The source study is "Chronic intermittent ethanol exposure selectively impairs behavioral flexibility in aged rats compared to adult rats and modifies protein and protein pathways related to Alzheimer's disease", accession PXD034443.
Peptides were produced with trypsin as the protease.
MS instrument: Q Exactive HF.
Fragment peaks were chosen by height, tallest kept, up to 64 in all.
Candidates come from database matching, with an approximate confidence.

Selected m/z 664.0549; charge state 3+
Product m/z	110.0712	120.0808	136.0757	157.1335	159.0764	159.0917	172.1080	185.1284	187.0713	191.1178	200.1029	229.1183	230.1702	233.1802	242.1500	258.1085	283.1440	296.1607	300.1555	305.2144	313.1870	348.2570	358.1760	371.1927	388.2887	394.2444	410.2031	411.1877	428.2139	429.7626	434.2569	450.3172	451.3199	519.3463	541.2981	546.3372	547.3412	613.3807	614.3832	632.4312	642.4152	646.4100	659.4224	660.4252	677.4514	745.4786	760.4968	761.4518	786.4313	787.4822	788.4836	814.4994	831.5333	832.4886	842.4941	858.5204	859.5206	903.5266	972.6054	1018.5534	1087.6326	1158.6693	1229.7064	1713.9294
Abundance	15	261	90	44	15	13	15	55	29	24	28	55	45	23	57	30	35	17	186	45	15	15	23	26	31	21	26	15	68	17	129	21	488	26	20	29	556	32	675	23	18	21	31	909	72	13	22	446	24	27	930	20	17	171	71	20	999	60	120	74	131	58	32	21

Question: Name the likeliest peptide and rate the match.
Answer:
#1 (+304.21)-EILQALDAAFYK(+304.21) [almost certain]

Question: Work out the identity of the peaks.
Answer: {"451.3199": "y1 +K(+304.21)", "614.3832": "y2 +Y", "761.4518": "y3 +F", "832.4886": "y4 +A", "903.5266": "y5 +A", "1018.5534": "y6 +D", "434.2569": "b1 +(+304.21)-E", "547.3412": "b2 +I", "660.4252": "b3 +L", "788.4836": "b4 +Q", "859.5206": "b5 +A", "972.6054": "b6 +L", "1087.6326": "b7 +D", "1158.6693": "b8 +A", "1229.7064": "b9 +A", "642.4152": "b3-H2O", "842.4941": "b5-NH3", "519.3463": "a2", "632.4312": "a3", "157.1335": "internal-AL-CO", "159.0764": "internal-DA-CO", "172.1080": "internal-QA-CO", "185.1284": "internal-AL", "187.0713": "internal-DA", "200.1029": "internal-QA", "229.1183": "internal-LD", "242.1500": "internal-LQ", "258.1085": "internal-DAA", "300.1555": "internal-ALD", "313.1870": "internal-LQA", "371.1927": "internal-ALDA", "428.2139": "internal-QALD", "120.0808": "imm(F)", "136.0757": "imm(Y)", "305.2144": "intact tag"}

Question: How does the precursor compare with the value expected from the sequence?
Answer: -0.2 ppm, based on a calculated m/z of 664.0550.

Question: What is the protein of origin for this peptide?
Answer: Ro60, Y RNA binding protein (Ro60, A0ABK0LK12), residues 369 to 380.